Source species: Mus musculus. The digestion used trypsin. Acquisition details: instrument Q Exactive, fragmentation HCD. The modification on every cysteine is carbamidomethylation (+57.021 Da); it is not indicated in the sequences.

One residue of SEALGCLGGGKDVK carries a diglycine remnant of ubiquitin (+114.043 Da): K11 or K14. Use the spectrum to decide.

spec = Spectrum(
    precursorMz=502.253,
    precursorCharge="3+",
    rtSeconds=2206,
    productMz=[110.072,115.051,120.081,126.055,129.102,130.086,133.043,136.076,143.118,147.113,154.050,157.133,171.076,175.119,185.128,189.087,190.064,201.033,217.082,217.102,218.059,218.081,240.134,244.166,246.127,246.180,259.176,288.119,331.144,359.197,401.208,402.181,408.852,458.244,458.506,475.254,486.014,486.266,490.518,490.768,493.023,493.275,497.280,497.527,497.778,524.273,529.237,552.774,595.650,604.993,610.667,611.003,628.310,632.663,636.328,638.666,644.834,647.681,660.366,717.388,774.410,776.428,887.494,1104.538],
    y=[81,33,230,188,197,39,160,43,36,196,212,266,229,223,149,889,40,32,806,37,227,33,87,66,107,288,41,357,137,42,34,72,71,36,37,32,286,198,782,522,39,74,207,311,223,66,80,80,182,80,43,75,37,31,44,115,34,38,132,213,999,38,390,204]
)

The evidence from y1 at 147.113 and y2 at 246.180 fits K11 and not K14. Site assignment: K11 (SEALGCLGGGK[GG]DVK).

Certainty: 99%
Fragment annotation: y1 (147.113); y2 (246.180); y5 (660.366); y6 (717.388); y6++ (359.197); y7 (774.410); y8 (887.494); y10 (1104.538); y10++ (552.774); y12++ (644.834); b2 (217.082); b3 (288.119); y1-H2O (129.102); y1-NH3 (130.086); y12-NH3++ (636.328); a2 (189.087); int GG (115.051); int AL-CO (157.133); int AL (185.128); int GC-CO (190.064); int GC (218.059); int LGC (331.144); int ALGC (402.181); immonium C(cam) (133.043)